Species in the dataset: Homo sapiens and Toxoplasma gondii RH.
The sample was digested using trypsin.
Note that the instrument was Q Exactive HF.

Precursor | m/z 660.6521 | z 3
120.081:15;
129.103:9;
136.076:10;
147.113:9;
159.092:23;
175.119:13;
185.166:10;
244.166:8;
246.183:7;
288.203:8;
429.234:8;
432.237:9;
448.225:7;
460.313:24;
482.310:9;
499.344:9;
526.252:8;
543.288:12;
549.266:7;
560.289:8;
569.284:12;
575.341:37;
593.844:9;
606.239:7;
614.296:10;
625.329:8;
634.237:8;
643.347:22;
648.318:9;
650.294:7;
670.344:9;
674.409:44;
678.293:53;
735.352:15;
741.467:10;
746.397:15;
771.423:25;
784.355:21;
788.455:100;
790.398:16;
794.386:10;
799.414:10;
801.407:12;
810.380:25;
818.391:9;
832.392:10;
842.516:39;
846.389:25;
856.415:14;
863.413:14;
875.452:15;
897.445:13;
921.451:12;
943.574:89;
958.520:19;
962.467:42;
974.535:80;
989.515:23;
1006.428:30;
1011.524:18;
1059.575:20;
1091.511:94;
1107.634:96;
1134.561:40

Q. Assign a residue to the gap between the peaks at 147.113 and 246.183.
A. The interval measures 99.070 and matches valine (V), residue mass 99.068.

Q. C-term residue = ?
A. Lysine (K).

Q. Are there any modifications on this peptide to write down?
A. Yes. On the peptide: carbamidomethylation on C3, oxidation on M5 and carbamidomethylation on C9.

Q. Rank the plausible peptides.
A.
1. IVC(cam)TM(ox)GPAC(cam)WNVDTLVK (99%)

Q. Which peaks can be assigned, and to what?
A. 129.103 (y1-H2O); 147.113 (y1); 159.092 (imm. W); 185.166 (a2); 246.183 (y2); 429.234 (internal-VDTL); 460.313 (y4); 575.341 (y5); 614.296 (b6-CH4SO); 674.409 (y6); 678.293 (b6); 771.423 (y7-NH3); 788.455 (y7); 818.391 (a8); 846.389 (b8); 974.535 (y8); 1006.428 (b9); 1134.561 (y9)

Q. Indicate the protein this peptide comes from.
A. Pyruvate kinase (BN1205_077720, A0A0F7UWM4, Toxoplasma gondii), residues 60 to 76.

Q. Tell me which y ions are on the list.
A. y1, y2, y4, y5, y6, y7, y8 and y9.

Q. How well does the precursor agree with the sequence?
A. Error +1.5 ppm vs. calculated m/z 660.6511.

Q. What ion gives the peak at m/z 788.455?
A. The peak at m/z 788.455 belongs to y7, i.e. the last 7 residues (NVDTLVK), charge 1+.